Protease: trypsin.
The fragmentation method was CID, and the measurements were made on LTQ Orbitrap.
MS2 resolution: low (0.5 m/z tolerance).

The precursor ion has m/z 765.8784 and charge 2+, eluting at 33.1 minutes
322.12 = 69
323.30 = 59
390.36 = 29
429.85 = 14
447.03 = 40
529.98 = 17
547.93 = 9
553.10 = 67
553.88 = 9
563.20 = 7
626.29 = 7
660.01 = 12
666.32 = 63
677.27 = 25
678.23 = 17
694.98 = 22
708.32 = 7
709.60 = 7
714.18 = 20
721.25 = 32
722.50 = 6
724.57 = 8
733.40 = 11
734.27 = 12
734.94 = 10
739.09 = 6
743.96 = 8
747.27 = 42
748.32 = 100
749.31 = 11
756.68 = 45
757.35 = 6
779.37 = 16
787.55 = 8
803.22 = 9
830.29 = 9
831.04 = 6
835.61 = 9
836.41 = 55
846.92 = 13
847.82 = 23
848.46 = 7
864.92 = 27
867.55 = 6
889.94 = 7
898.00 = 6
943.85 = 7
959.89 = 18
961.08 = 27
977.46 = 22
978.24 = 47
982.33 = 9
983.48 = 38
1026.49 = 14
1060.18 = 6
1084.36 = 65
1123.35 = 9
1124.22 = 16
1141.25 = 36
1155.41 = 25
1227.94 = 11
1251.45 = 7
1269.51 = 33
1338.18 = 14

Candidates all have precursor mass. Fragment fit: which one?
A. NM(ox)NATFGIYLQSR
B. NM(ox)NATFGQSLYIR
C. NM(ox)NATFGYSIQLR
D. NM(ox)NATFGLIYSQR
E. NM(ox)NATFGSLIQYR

Chosen: D (NM(ox)NATFGLIYSQR). b and y ions matched to peaks: 13 for A, 10 for B, 10 for C, 15 for D and 10 for E.

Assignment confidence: 99%
Assigned peaks:
  553.10 y4
  666.32 y5
  779.37 y6
  836.41 y7
  983.48 y8
  1084.36 y9
  1155.41 y10
  1269.51 y11
  447.03 b4
  547.93 b5
  694.98 b6
  978.24 b9
  1141.25 b10
  1251.45 y11-H2O
  626.29 y11-H2O(2+)
  429.85 b4-NH3
  529.98 b5-H2O
  734.27 b7-H2O
  1123.35 b10-H2O
  1124.22 b10-NH3
  756.68 precursor-H2O(2+)